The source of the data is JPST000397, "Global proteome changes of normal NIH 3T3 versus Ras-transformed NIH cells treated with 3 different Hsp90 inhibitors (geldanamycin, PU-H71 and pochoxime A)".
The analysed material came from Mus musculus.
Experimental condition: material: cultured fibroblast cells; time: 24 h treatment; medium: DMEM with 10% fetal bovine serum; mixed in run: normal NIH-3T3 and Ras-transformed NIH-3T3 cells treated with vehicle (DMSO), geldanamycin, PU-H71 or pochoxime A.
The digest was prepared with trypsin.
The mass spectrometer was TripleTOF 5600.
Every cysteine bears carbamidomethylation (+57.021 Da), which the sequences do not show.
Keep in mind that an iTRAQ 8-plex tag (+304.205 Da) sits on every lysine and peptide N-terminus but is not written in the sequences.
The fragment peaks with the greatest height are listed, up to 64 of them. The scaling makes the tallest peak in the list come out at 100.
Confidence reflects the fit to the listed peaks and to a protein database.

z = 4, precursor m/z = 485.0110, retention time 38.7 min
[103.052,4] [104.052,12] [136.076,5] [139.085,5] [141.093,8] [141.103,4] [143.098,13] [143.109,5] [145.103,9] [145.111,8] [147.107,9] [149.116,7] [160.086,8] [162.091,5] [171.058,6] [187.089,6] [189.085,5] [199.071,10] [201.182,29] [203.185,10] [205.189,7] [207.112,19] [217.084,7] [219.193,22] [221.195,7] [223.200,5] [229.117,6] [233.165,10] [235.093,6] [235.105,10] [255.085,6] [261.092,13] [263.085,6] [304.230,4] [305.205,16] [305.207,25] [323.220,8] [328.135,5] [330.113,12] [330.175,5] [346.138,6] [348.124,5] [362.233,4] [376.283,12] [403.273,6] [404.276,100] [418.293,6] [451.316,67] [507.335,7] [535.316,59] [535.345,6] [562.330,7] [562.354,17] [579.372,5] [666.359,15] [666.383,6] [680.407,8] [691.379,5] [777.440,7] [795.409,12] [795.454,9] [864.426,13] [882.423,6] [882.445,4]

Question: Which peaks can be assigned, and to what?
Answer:
y1 451.316
y2 579.372
y4 795.454
b1 404.276
b2 535.316
b3 666.359
b4 795.409
b5 882.445
y2-NH3 562.354
y4-H2O 777.440
b5-H2O 864.426
a1 376.283
a2 507.335
internal SF-CO 207.112
internal ID 229.117
internal MM-CO 235.093
internal SF 235.105
internal MM 263.085
imm. M 104.052

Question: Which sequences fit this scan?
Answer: VMMESFIDTQK
Reliability: 0.99
Next best: none

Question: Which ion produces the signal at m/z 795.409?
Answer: m/z: 795.409 | Ion: b4 | Description: the first 4 residues (VMME), charge 1+

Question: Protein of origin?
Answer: DNA replication licensing factor MCM2 (Mcm2, P97310), residues 797 to 807.

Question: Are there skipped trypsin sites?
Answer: Zero missed sites.

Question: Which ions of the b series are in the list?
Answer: b1, b2, b3, b4 and b5.